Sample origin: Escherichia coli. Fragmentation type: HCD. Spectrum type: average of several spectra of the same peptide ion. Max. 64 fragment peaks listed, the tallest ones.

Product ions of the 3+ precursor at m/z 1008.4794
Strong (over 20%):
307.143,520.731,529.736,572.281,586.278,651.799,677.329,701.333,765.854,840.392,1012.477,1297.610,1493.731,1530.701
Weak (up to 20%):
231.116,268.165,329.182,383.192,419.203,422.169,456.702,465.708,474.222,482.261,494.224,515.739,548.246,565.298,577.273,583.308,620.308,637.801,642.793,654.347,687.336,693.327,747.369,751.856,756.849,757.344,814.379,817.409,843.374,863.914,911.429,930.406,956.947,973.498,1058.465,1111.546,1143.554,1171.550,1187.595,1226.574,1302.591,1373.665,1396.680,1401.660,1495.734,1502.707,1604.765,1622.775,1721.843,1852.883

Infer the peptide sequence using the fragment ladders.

Since the precursor at m/z 1008.4794 has charge 3+, its neutral mass is 3022.416 Da.

y series, read from the C-terminus, starting from water plus a proton (19.018):
y? 307.143: +288.125 = an unresolved gap
y? 422.169: +115.026 = D
y? 620.308: +198.139 = maybe V + V
y? 677.329: +57.021 = G
y? 840.392: +163.063 = Y
y? 911.429: +71.037 = A
y? 1012.477: +101.048 = T
y? 1111.546: +99.069 = V
y? 1226.574: +115.028 = D
y? 1297.610: +71.036 = A
y? 1396.680: +99.070 = V
y? 1493.731: +97.051 = P
y? 1622.775: +129.044 = E
y? 1721.843: +99.068 = V
y? 1852.883: +131.040 = M
What is left from the last y ion to MH+: 1170.54 = an unresolved gap

b series read N-terminus first; origin at a proton (1.007):
b? 419.203: +418.196 = an unresolved gap
b? 548.246: +129.043 = E
b? 843.374: +295.128 = an unresolved gap
b? 930.406: +87.032 = S
b? 1058.465: +128.059 = Q
b? 1171.550: +113.085 = L/I
b? 1302.591: +131.041 = M
b? 1401.660: +99.069 = V
b? 1530.701: +129.041 = E

What the steps support is {418.196}E{295.128}SQLMVEPVADVTAYG{198.139}D{288.125}; they leave the rest open. L = Leu or Ile.

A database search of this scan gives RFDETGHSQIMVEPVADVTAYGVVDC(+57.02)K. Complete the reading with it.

418.196 Da is RFD, whose residues add up to 418.196.
295.128 Da is TGH, whose residues add up to 295.128.
198.139 Da is VV, whose residues add up to 198.137.
288.125 Da is C(+57.02)K, whose residues add up to 288.126.
Calculated mass 3022.416 Da; observed 3022.416 Da.

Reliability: very high
Marked peaks: y2 307.143, y3 422.169, y5 620.308, y6 677.329, y7 840.392, y8 911.429, y9 1012.477, y10 1111.546, y11 1226.574, y12 1297.610, y13 1396.680, y14 1493.731, y14^2 747.369, y15 1622.775, y16 1721.843, y17 1852.883, b3 419.203, b4 548.246, b7 843.374, b8 930.406, b8^2 465.708, b9 1058.465, b9^2 529.736, b10 1171.550, b10^2 586.278, b11 1302.591, b11^2 651.799, b12 1401.660, b12^2 701.333, b13 1530.701, b13^2 765.854, b14^2 814.379, b15^2 863.914, b17^2 956.947, y15-H2O 1604.765, b8-H2O^2 456.702, b9-H2O^2 520.731, b10-H2O^2 577.273, b11-H2O^2 642.793, b13-H2O^2 756.849, b13-NH3^2 757.344, a10 1143.554, a12 1373.665, a13 1502.707, int MV 231.116, int PVA 268.165, int SQI 329.182, int PVAD 383.192, int PVADV 482.261, int PVADVT 583.308